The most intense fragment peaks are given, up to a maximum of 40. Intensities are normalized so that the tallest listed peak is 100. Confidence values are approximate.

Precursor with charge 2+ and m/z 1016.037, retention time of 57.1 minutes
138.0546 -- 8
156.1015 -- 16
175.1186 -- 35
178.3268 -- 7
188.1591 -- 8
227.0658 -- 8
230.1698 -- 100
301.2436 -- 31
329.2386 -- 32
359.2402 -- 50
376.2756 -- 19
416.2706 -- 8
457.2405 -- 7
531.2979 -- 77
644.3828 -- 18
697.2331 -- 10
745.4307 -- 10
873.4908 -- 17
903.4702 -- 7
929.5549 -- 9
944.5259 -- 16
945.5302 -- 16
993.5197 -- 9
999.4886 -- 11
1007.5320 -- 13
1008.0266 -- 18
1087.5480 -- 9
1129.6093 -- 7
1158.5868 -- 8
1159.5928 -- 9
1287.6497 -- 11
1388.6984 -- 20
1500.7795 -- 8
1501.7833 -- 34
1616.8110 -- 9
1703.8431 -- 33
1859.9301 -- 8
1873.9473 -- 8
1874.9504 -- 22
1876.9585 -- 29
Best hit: (+229.16)-VSDLTQAANK(+72.02)NNDALR
Estimated probability: 70%
Runners-up: something else, probability 30%
Neutral mass: 2030.059 Da
Explained peaks: cleaved tag = 230.17; b3 = 531.30; y3 = 359.24; y1 = 175.12; b1 = 329.24; a1 = 301.24; b4 = 644.38; precursor-NH3++ isotope = 1008.03; b6 = 873.49; b7 isotope = 945.53; b7 = 944.53; precursor-NH3++ = 1007.53; y8-NH3 = 999.49; b5 = 745.43; y9 = 1087.55; y10 isotope = 1159.59; y13 = 1500.78; y10 = 1158.59; b2 = 416.27; y4-NH3 = 457.24; b9 = 1129.61

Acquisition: This sample is of Mus musculus origin. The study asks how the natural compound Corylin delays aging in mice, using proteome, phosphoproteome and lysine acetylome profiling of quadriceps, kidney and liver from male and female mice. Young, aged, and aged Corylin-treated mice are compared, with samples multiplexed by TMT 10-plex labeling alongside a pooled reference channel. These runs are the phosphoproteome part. The proteins underwent trypsin digestion. The instrument was Orbitrap Fusion Lumos.